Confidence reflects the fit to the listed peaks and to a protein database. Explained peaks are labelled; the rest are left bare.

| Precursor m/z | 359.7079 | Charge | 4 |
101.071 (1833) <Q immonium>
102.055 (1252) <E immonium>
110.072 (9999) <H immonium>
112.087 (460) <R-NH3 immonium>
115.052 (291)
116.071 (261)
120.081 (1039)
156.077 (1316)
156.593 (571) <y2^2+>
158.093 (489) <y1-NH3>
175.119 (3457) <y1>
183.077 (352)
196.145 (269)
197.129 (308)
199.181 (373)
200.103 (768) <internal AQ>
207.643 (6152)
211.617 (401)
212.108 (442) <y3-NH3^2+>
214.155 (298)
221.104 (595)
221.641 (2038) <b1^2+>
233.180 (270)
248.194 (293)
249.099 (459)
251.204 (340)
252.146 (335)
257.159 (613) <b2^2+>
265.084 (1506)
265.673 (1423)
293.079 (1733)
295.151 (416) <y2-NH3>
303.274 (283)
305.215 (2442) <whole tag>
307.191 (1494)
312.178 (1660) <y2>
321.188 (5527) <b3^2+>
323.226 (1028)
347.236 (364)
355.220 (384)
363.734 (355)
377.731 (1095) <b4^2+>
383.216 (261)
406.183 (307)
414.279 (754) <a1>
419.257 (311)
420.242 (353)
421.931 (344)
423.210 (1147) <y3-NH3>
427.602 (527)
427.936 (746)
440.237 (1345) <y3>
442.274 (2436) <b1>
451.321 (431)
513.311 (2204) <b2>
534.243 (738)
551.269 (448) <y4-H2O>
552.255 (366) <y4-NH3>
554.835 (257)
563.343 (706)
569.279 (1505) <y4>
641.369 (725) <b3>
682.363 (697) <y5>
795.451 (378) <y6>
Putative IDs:
* (tmtpro)-HAQLLEQHR 99%
Modified residues: a TMTpro tag on the N-terminus
Monoisotopic mass: 1434.8016 Da
Error: +0.6 ppm
Explained intensity: 63%
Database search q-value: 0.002
Protein: Multifunctional protein CAD (CAD, P27708)
Position in protein: 846-854
Protein's organism: Homo sapiens

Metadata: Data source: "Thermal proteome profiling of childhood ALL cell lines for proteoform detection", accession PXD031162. The sample derives from Homo sapiens. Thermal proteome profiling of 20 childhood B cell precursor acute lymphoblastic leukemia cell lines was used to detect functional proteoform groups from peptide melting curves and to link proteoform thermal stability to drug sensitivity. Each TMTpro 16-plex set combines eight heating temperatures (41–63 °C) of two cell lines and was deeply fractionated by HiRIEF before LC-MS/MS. The sample: material: cells; health: childhood B cell precursor acute lymphoblastic leukemia; extract: soluble protein after heat treatment; fraction: 55. Proteins were proteolysed with trypsin. Run on Q Exactive HF, fragmented with HCD.